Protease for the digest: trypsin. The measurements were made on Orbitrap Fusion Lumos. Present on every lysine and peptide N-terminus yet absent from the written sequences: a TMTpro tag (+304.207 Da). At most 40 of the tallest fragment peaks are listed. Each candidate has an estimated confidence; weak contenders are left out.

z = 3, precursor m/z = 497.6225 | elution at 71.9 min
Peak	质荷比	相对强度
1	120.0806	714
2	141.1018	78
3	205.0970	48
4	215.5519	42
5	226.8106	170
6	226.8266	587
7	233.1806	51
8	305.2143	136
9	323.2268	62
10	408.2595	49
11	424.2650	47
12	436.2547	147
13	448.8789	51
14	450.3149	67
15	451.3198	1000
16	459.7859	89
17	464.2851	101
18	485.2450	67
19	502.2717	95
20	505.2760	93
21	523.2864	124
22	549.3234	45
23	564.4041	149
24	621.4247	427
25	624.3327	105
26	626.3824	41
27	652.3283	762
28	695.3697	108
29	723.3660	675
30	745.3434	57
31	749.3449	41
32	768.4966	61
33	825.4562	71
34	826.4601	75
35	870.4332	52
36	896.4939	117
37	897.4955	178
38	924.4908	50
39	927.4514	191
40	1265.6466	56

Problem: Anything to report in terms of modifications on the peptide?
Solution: None.

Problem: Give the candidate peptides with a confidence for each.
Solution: MSEAFGLK - 99%

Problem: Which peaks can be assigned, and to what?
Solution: 120.0806: F immonium; 205.0970: int FG; 305.2143: whole tag; 408.2595: a1; 436.2547: b1; 451.3198: y1; 505.2760: b2-H2O; 523.2864: b2; 564.4041: y2; 621.4247: y3; 624.3327: a3; 652.3283: b3; 695.3697: a4; 723.3660: b4; 768.4966: y4; 870.4332: b5; 927.4514: b6

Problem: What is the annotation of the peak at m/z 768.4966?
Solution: The signal at m/z 768.4966 is annotated y4: the last 4 residues (FGLK), charge 1+.

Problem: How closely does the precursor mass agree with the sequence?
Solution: Calc. m/z 497.6226, error -0.2 ppm.

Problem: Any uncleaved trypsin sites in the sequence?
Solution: None.

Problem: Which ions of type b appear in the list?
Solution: b1, b2, b3, b4, b5 and b6.